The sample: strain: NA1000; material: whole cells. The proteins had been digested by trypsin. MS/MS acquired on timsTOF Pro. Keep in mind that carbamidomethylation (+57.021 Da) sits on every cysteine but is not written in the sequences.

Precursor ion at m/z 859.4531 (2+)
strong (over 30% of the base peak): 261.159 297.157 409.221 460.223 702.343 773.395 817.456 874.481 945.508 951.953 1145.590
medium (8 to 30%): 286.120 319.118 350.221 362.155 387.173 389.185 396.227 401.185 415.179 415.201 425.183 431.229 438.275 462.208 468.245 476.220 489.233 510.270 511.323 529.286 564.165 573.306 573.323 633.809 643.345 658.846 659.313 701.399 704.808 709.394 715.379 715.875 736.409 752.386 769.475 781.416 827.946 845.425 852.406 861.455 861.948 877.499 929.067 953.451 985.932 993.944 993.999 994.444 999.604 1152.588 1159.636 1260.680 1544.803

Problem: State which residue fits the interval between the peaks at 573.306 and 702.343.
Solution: The observed gap, 129.037, agrees with the residue mass of glutamate (E), 129.043.

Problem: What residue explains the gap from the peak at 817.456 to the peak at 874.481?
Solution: It works out to 57.025, which fits glycine (G) (residue mass 57.021).

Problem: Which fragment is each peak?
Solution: y3 +YAR = 409.22, y4 +T = 510.27, y7 +PPL = 817.46, y8 +G = 874.48, y9 +A = 945.51, y11 +EA = 1145.59, b5 = 460.22, b6 +L = 573.31, b7 +E = 702.34, b8 +A = 773.40, b4-CH4SO = 297.16, b5-CH4SO = 396.23, int. AAM(+15.99)V = 389.19, int. AM(+15.99)VL = 431.23, int. PPLTYA = 643.35

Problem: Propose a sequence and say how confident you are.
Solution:
* AAAM(+15.99)VLEAAGPPLTYAR - 99%

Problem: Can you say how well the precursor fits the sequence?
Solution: The m/z calculates to 859.4507, so the error is +2.8 ppm.